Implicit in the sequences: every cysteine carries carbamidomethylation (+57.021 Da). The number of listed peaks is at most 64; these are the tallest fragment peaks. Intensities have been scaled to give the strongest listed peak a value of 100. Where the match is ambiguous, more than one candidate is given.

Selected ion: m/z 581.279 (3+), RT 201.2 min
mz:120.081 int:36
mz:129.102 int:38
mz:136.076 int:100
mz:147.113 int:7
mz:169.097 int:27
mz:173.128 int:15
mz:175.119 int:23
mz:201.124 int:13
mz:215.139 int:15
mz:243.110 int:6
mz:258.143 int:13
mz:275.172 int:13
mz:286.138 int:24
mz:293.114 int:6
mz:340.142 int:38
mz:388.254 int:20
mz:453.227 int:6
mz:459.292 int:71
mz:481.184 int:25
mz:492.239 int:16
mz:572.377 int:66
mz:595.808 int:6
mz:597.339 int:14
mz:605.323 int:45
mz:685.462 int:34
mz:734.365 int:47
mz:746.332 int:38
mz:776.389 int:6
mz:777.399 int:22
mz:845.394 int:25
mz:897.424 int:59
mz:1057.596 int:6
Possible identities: {"HPDMPPAVYELMWR": 0.99}
PTMs: none; Formula: C80H116N20O20S2; Calculated monoisotopic mass: 1740.8116 Da; Share of listed intensity explained: 47%; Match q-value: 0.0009; Protein's organism: Pseudomonas putida; Stretches of unproven order: H1-M4, P5-A7, M12-W13
Annotation: 136.08 [immonium Y], 897.42 [y6], 734.37 [y5], 605.32 [y4], 746.33 [b7], 169.10 [int PA], 845.39 [b8], 481.18 [b4], 175.12 [y1], 492.24 [y3], 293.11 [int YE]
Likely co-fragmented peptide: GDLGVEIGDAELIAIQK, charge 3, m/z 580.98; its peaks: 147.11 [y1], 275.17 [y2], 286.14 [b3], 388.25 [y3], 459.29 [y4], 572.38 [y5], 685.46 [y6]

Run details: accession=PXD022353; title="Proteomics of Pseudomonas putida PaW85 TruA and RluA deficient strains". The biological source of the sample is Pseudomonas putida KT2440. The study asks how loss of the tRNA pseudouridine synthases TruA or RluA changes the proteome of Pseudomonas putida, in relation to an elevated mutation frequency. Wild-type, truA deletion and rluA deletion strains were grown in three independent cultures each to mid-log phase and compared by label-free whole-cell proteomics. Proteins were proteolysed with trypsin. Instrument for these spectra: LTQ Orbitrap XL.